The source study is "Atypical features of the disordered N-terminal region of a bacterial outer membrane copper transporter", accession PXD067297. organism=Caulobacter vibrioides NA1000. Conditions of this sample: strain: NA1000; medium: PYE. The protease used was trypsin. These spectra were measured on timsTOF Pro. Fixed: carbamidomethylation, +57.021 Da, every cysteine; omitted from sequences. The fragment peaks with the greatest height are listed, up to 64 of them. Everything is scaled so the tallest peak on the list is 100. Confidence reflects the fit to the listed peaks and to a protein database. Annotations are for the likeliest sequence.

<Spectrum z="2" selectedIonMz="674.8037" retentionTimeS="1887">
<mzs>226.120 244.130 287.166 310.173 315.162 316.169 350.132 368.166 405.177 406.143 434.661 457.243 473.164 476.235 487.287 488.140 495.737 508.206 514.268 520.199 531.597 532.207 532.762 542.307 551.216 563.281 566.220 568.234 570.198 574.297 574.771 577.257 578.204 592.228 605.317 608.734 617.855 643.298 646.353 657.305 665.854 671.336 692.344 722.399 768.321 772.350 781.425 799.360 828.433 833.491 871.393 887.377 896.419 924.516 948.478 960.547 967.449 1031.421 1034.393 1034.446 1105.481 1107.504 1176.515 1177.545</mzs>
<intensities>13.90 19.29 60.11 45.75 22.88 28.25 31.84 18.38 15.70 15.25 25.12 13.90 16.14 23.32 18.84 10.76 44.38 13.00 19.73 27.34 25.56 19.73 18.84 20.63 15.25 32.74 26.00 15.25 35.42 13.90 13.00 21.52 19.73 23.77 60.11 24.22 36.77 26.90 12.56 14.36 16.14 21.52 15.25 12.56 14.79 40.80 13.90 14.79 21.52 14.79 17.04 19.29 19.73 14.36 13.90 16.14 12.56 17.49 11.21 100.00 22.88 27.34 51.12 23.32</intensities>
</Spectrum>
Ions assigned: {"y2 +YK": 310.173, "y3 +F": 457.243, "y4 +G": 514.268, "y5 +E": 643.298, "y6 +E": 772.350, "y7 +D": 887.377, "y8 +F": 1034.446, "y9 +A": 1105.481, "y10 +A": 1176.515, "b3 +TAA": 244.130, "b4 +A": 315.162, "b6 +FD": 577.257, "b3-H2O": 226.120, "int AAFD": 405.177}
Suggested sequence: TAAAFDEEGFYK
Posterior probability: 0.99
Monoisotopic mass: 1347.5983 Da | Intensity explained: 29% | Cleavages seen: 9 of 11 | Protein match: Feruloyl-CoA synthetase (CCNA_03446, A0A0H3CBL8) | Organism: Caulobacter vibrioides | Order not fixed by the main ion series: T1-A2, Y11-K12